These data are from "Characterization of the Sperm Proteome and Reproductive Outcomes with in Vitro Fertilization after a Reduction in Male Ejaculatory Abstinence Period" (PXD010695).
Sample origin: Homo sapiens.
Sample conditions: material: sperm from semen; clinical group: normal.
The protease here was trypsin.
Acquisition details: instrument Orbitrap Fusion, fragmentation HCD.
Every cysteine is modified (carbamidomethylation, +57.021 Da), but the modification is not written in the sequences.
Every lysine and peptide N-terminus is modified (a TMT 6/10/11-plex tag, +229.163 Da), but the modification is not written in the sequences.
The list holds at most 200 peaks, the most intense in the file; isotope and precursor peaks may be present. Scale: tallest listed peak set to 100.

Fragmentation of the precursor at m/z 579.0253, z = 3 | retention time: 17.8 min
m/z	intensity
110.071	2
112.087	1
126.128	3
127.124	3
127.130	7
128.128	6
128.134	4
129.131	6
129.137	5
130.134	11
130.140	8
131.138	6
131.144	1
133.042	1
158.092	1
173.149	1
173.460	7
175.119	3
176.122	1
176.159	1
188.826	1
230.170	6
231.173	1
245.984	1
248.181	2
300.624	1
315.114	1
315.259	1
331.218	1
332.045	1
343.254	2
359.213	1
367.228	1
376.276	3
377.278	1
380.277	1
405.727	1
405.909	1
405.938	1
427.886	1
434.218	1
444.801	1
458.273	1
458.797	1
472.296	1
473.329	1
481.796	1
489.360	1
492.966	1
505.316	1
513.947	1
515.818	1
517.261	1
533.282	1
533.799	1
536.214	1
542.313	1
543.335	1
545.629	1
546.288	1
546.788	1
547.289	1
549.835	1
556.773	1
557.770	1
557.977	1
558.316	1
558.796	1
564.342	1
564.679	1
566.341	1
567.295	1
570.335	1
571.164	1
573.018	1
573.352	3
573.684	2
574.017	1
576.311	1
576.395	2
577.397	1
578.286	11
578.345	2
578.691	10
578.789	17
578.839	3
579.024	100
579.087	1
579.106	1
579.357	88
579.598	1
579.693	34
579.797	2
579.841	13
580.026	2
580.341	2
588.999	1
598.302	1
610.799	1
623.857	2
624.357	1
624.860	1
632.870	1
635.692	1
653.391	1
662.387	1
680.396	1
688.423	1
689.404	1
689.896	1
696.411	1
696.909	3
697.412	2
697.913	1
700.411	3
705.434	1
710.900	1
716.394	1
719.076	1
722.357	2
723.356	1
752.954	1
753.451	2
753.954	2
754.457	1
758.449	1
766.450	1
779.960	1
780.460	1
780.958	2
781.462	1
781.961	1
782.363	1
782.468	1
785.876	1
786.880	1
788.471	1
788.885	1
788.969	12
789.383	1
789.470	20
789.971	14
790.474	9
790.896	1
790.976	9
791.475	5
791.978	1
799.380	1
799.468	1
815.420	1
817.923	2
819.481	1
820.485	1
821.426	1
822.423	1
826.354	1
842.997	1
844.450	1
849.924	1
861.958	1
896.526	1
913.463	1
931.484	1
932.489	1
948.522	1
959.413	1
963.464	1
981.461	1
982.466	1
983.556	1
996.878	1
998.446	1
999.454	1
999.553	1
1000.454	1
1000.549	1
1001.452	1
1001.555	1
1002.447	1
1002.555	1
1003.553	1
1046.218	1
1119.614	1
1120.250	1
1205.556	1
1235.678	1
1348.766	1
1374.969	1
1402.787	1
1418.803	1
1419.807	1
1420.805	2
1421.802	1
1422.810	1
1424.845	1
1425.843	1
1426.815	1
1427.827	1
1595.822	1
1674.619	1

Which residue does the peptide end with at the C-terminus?
K, lysine.

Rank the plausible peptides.
LSKENESLK [near certain]

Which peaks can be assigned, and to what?
126.128 tag reporter, 127.124 tag reporter, 127.130 tag reporter, 128.128 tag reporter, 128.134 tag reporter, 129.131 tag reporter, 129.137 tag reporter, 130.134 tag reporter, 130.140 tag reporter, 131.138 tag reporter, 131.144 tag reporter, 230.170 intact tag, 231.173 intact tag M+1, 315.259 a1, 343.254 b1, 376.276 y1, 377.278 y1 M+1, 458.797 b4++, 489.360 y2, 515.818 b5++, 573.018 p-H2O+++, 573.352 p-NH3+++, 573.684 p-NH3+++ M+1, 574.017 p-NH3+++ M+2, 576.395 y3, 577.397 y3 M+1, 579.024 p+++, 579.357 p+++ M+1, 579.693 p+++ M+2, 580.026 p+++ M+3, 623.857 b7++, 624.357 b7++ M+1, 624.860 b7++ M+2, 653.391 y7++, 680.396 b8++, 696.909 y8++, 697.412 y8++ M+1, 697.913 y8++ M+2, 705.434 y4, 819.481 y5, 820.485 y5 M+1, 931.484 y6-NH3, 932.489 y6-NH3 M+1, 948.522 y6

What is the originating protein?
CAP-Gly domain-containing linker protein 1 (CLIP1, P30622), residues 598 to 606.

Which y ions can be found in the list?
y1, y2, y3, y4, y5, y6, y7 and y8.